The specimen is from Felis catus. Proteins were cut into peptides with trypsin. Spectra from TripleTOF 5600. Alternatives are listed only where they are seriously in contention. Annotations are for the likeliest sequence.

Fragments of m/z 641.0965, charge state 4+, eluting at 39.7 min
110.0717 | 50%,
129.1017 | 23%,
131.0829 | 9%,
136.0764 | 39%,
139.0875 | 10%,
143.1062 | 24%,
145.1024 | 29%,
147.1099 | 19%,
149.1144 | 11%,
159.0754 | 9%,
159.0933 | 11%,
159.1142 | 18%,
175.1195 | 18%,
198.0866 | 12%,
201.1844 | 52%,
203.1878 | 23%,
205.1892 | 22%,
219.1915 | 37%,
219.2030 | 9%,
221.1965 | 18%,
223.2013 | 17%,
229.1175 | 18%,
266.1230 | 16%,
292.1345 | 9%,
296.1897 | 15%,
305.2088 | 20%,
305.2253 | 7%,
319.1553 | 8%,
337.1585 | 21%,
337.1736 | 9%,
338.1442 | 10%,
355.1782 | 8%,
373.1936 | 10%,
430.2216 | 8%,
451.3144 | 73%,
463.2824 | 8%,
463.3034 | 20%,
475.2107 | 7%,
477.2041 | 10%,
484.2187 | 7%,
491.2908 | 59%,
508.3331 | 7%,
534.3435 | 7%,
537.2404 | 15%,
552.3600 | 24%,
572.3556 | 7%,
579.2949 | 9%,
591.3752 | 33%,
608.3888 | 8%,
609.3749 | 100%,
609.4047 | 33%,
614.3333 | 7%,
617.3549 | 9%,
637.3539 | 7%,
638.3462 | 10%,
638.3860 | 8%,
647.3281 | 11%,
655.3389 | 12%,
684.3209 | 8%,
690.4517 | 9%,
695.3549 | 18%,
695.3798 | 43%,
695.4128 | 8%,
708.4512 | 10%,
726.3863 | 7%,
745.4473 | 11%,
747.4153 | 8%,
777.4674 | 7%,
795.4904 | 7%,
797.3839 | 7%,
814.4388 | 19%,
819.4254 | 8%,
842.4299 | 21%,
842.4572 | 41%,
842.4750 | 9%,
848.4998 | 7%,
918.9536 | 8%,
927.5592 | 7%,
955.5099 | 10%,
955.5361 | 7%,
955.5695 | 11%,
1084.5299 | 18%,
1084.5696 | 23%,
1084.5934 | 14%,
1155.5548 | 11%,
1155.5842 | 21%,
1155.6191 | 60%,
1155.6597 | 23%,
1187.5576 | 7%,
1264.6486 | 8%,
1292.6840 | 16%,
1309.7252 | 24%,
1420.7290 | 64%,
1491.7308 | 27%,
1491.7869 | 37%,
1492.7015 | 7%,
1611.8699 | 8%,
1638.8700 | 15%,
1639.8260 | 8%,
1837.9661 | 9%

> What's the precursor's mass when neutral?
The value is 2560.357 Da, the product of (m/z − 1.00728) and 4.

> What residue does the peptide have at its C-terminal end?
K, that is, lysine.

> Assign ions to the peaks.
- 451.3144: y1
- 552.3600: y2
- 708.4512: y4
- 795.4904: y5
- 491.2908: b1
- 695.3798: b3
- 842.4572: b4
- 955.5361: b5
- 1084.5696: b6
- 1155.6191: b7
- 1292.6840: b8
- 1420.7290: b9
- 1491.7869: b10
- 591.3752: y3-H2O
- 296.1897: y3-H2O 2+
- 690.4517: y4-H2O
- 777.4674: y5-H2O
- 918.9536: b13-NH3 2+
- 463.3034: a1
- 337.1585: internal AHQ
- 338.1442: internal EAH
- 110.0717: imm H
- 159.0933: imm W

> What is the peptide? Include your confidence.
[iTRAQ8plex]-WFGFLEAHQAFQSVGTK[iTRAQ8plex] [near certain, 99%]

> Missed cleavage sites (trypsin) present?
No missed sites.

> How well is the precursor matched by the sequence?
The expected m/z is 641.0995, making the error -4.6 ppm.

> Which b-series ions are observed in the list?
b1, b3, b4, b5, b6, b7, b8, b9 and b10.